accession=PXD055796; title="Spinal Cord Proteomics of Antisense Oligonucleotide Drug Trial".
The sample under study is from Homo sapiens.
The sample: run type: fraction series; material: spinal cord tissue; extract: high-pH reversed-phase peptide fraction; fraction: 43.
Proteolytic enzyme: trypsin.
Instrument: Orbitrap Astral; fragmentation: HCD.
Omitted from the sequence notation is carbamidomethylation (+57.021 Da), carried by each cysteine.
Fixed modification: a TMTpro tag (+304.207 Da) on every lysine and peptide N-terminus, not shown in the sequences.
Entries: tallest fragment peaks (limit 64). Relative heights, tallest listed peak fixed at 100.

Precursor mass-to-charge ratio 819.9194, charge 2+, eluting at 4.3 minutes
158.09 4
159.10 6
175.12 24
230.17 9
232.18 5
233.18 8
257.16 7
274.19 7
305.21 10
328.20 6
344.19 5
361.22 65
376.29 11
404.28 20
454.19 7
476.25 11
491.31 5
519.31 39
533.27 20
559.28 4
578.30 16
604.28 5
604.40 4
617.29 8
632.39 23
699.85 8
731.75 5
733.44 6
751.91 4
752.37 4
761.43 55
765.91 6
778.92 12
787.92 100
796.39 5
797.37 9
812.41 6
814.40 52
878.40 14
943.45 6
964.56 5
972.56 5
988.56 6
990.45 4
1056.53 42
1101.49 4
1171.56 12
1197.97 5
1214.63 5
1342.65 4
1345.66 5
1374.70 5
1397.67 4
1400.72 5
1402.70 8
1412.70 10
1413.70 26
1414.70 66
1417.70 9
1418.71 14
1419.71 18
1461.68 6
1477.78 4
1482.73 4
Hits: {"VDLEP(+15.99)GTMDSVR": "fair", "VDLEPGTM(+15.99)DSVR": "speculative"}
Positional isomers that this scan does not fully resolve.
Measured neutral mass: 1637.824 Da
Fragment ions (top candidate): y1-NH3 = 158.09; y1 = 175.12; y2-NH3 = 257.16; y2 = 274.19; tag ion = 305.21; y3-NH3 = 344.19; y3 = 361.22; a1 = 376.29; b1 = 404.28; y4 = 476.25; a2 = 491.31; b2 = 519.31; a3 = 604.40; b3 = 632.39; a4 = 733.44; b4 = 761.43; y8 = 878.40